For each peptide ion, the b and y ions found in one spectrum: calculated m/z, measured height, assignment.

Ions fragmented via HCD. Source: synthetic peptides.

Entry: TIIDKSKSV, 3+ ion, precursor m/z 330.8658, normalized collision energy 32
-----
663.367 Th / 1.00 (y6)
548.340 Th / 0.52 (y5)
420.245 Th / 0.51 (y4)
333.213 Th / 0.40 (y3)
205.118 Th / 0.24 (y2)
118.086 Th / 0.23 (y1)
332.187 Th / 0.22 (y6^2+)
388.729 Th / 0.20 (y7^2+)
215.139 Th / 0.15 (b2)
776.451 Th / 0.15 (y7)
274.674 Th / 0.09 (y5^2+)
-----

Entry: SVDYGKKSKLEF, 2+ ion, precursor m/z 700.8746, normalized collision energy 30
-----
618.335 Th / 1.00 (b11^2+)
607.824 Th / 0.55 (y10^2+)
550.311 Th / 0.54 (y9^2+)
302.135 Th / 0.42 (b3)
187.108 Th / 0.30 (b2)
936.551 Th / 0.30 (y8)
1214.642 Th / 0.23 (y10)
553.814 Th / 0.18 (b10^2+)
1106.620 Th / 0.15 (b10)
751.435 Th / 0.13 (y6)
1099.615 Th / 0.11 (y9)
295.129 Th / 0.10 (y2)
623.340 Th / 0.09 (y5)
993.536 Th / 0.09 (b9)
166.086 Th / 0.08 (y1)
657.359 Th / 0.08 (y11^2+)
778.409 Th / 0.07 (b7)
879.530 Th / 0.07 (y7)
408.213 Th / 0.06 (y3)
497.272 Th / 0.06 (b9^2+)
536.308 Th / 0.06 (y4)
468.779 Th / 0.05 (y8^2+)
522.219 Th / 0.03 (b5)
-----

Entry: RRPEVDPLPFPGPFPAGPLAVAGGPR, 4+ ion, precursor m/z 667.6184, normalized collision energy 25
-----
803.430 Th / 1.00 (b14^2+)
531.806 Th / 0.76 (y12^2+)
681.370 Th / 0.73 (b12^2+)
604.333 Th / 0.70 (b10^2+)
804.438 Th / 0.46 (y17^2+)
915.986 Th / 0.39 (b17^2+)
1062.605 Th / 0.30 (y12)
837.494 Th / 0.25 (y9)
682.378 Th / 0.22 (y15^2+)
419.251 Th / 0.19 (y9^2+)
894.516 Th / 0.18 (y10)
457.252 Th / 0.17 (y5)
605.341 Th / 0.17 (y13^2+)
556.320 Th / 0.16 (y6)
386.215 Th / 0.15 (y4)
627.357 Th / 0.15 (y7)
887.475 Th / 0.12 (b16^2+)
730.904 Th / 0.11 (y16^2+)
753.400 Th / 0.09 (b6)
1056.573 Th / 0.09 (b20^2+)
965.553 Th / 0.08 (y11)
482.272 Th / 0.07 (b8^2+)
377.204 Th / 0.06 (b6^2+)
447.761 Th / 0.06 (y10^2+)
610.993 Th / 0.06 (b17^3+)
653.867 Th / 0.06 (y14^2+)
1021.055 Th / 0.06 (b19^2+)
454.582 Th / 0.05 (b12^3+)
704.718 Th / 0.05 (b20^3+)
486.933 Th / 0.04 (b13^3+)
535.956 Th / 0.04 (b14^3+)
568.307 Th / 0.04 (b15^3+)
643.344 Th / 0.03 (b18^3+)
681.039 Th / 0.03 (b19^3+)
740.441 Th / 0.03 (y8)
329.193 Th / 0.02 (y3)
591.986 Th / 0.02 (b16^3+)
1209.674 Th / 0.02 (y13)
354.201 Th / 0.01 (b9^3+)
435.575 Th / 0.01 (b11^3+)
-----

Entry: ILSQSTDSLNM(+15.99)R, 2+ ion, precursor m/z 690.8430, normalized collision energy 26
-----
1154.511 Th / 1.00 (y10)
939.420 Th / 0.99 (y8)
227.175 Th / 0.62 (b2)
577.759 Th / 0.47 (y10^2+)
852.388 Th / 0.41 (y7)
636.313 Th / 0.30 (y5)
751.340 Th / 0.30 (y6)
436.197 Th / 0.21 (y3)
1067.479 Th / 0.21 (y9)
634.301 Th / 0.19 (y11^2+)
314.207 Th / 0.14 (b3)
534.243 Th / 0.11 (y9^2+)
549.281 Th / 0.09 (y4)
442.266 Th / 0.07 (b4)
529.298 Th / 0.07 (b5)
322.154 Th / 0.06 (y2)
1267.595 Th / 0.06 (y11)
175.119 Th / 0.05 (y1)
745.373 Th / 0.04 (b7)
470.214 Th / 0.02 (y8^2+)
832.405 Th / 0.02 (b8)
630.346 Th / 0.01 (b6)
945.489 Th / 0.01 (b9)
-----

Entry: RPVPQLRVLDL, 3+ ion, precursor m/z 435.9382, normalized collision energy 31
-----
587.856 Th / 1.00 (b10^2+)
132.102 Th / 0.19 (y1)
353.230 Th / 0.19 (b3)
424.267 Th / 0.17 (b7^2+)
530.343 Th / 0.16 (b9^2+)
473.801 Th / 0.11 (b8^2+)
254.161 Th / 0.10 (b2)
247.129 Th / 0.09 (y2)
578.341 Th / 0.05 (b5)
728.466 Th / 0.05 (y6)
615.382 Th / 0.04 (y5)
477.293 Th / 0.02 (y8^2+)
856.525 Th / 0.02 (y7)
-----

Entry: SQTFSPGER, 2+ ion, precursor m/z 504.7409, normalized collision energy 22
-----
793.384 Th / 1.00 (y7)
216.098 Th / 0.78 (b2)
692.336 Th / 0.40 (y6)
545.268 Th / 0.32 (y5)
458.236 Th / 0.24 (y4)
317.146 Th / 0.18 (b3)
551.246 Th / 0.04 (b5)
397.196 Th / 0.03 (y7^2+)
464.214 Th / 0.03 (b4)
461.225 Th / 0.02 (y8^2+)
175.119 Th / 0.01 (y1)
-----

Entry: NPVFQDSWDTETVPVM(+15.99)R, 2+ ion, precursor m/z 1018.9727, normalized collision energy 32
-----
518.276 Th / 1.00 (y4)
311.171 Th / 0.81 (b3)
212.103 Th / 0.39 (b2)
948.482 Th / 0.18 (y8)
1063.509 Th / 0.18 (y9)
458.240 Th / 0.16 (b4)
1451.647 Th / 0.14 (y12)
718.392 Th / 0.12 (y6)
1726.774 Th / 0.12 (y14)
1336.620 Th / 0.10 (y11)
175.119 Th / 0.09 (y1)
617.344 Th / 0.08 (y5)
1249.588 Th / 0.08 (y10)
1579.706 Th / 0.08 (y13)
847.434 Th / 0.06 (y7)
586.298 Th / 0.05 (b5)
701.325 Th / 0.05 (b6)
322.154 Th / 0.04 (y2)
788.357 Th / 0.04 (b7)
1089.464 Th / 0.02 (b9)
421.223 Th / 0.01 (y3)
1825.843 Th / 0.01 (y15)
-----

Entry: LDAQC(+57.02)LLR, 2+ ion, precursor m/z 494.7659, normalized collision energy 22
-----
760.413 Th / 1.00 (y6)
229.118 Th / 0.73 (b2)
561.318 Th / 0.64 (y4)
875.440 Th / 0.59 (y7)
380.710 Th / 0.45 (y6^2+)
689.376 Th / 0.36 (y5)
175.119 Th / 0.22 (y1)
300.155 Th / 0.18 (b3)
288.203 Th / 0.17 (y2)
401.287 Th / 0.13 (y3)
428.214 Th / 0.11 (b4)
438.224 Th / 0.08 (y7^2+)
345.192 Th / 0.07 (y5^2+)
701.329 Th / 0.07 (b6)
814.413 Th / 0.06 (b7)
588.245 Th / 0.05 (b5)
-----

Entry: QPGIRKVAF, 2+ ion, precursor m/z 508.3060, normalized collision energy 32
-----
790.493 Th / 1.00 (y7)
166.086 Th / 0.80 (y1)
237.123 Th / 0.54 (y2)
425.767 Th / 0.48 (b8^2+)
444.277 Th / 0.27 (y8^2+)
552.325 Th / 0.20 (b5)
620.388 Th / 0.18 (y5)
887.546 Th / 0.17 (y8)
395.750 Th / 0.10 (y7^2+)
367.240 Th / 0.07 (y6^2+)
850.526 Th / 0.07 (b8)
464.287 Th / 0.06 (y4)
733.472 Th / 0.06 (y6)
-----

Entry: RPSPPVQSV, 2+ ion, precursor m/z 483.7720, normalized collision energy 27
-----
634.367 Th / 1.00 (b6)
762.426 Th / 0.99 (b7)
205.118 Th / 0.67 (y2)
268.153 Th / 0.31 (b5^2+)
425.233 Th / 0.24 (b8^2+)
254.161 Th / 0.20 (b2)
381.716 Th / 0.20 (b7^2+)
118.086 Th / 0.13 (y1)
849.458 Th / 0.13 (b8)
333.177 Th / 0.11 (y3)
438.246 Th / 0.09 (b4)
317.687 Th / 0.08 (b6^2+)
341.193 Th / 0.07 (b3)
219.627 Th / 0.06 (b4^2+)
626.351 Th / 0.04 (y6)
713.383 Th / 0.02 (y7)
529.298 Th / 0.01 (y5)
-----

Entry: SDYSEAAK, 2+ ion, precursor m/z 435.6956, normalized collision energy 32
-----
668.325 Th / 1.00 (y6)
505.262 Th / 0.84 (y5)
203.066 Th / 0.45 (b2)
147.113 Th / 0.40 (y1)
289.187 Th / 0.30 (y3)
218.150 Th / 0.27 (y2)
783.352 Th / 0.18 (y7)
418.230 Th / 0.17 (y4)
-----

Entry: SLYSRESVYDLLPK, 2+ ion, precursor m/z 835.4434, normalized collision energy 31
-----
244.166 Th / 1.00 (y2)
1426.721 Th / 0.40 (b12)
1200.553 Th / 0.29 (b10)
1313.637 Th / 0.16 (b11)
470.334 Th / 0.08 (y4)
600.780 Th / 0.08 (b10^2+)
147.113 Th / 0.07 (y1)
357.250 Th / 0.07 (y3)
922.463 Th / 0.05 (b8)
201.123 Th / 0.04 (b2)
657.322 Th / 0.02 (b11^2+)
1085.526 Th / 0.02 (b9)
748.424 Th / 0.01 (y6)
-----

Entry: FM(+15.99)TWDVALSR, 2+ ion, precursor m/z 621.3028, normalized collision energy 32
-----
947.495 Th / 1.00 (y8)
660.367 Th / 0.39 (y6)
846.447 Th / 0.39 (y7)
295.111 Th / 0.33 (b2)
545.341 Th / 0.31 (y5)
446.272 Th / 0.22 (y4)
396.159 Th / 0.12 (b3)
262.151 Th / 0.10 (y2)
175.119 Th / 0.08 (y1)
375.235 Th / 0.08 (y3)
547.769 Th / 0.02 (y9^2+)
1094.530 Th / 0.02 (y9)
-----

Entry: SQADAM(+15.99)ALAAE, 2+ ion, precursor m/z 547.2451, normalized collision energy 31
-----
148.060 Th / 1.00 (y1)
219.098 Th / 0.62 (y2)
691.272 Th / 0.43 (b7)
620.234 Th / 0.15 (b6)
804.356 Th / 0.13 (b8)
216.098 Th / 0.12 (b2)
875.393 Th / 0.11 (b9)
290.135 Th / 0.08 (y3)
474.256 Th / 0.08 (y5)
287.135 Th / 0.04 (b3)
473.199 Th / 0.03 (b5)
946.430 Th / 0.03 (b10)
-----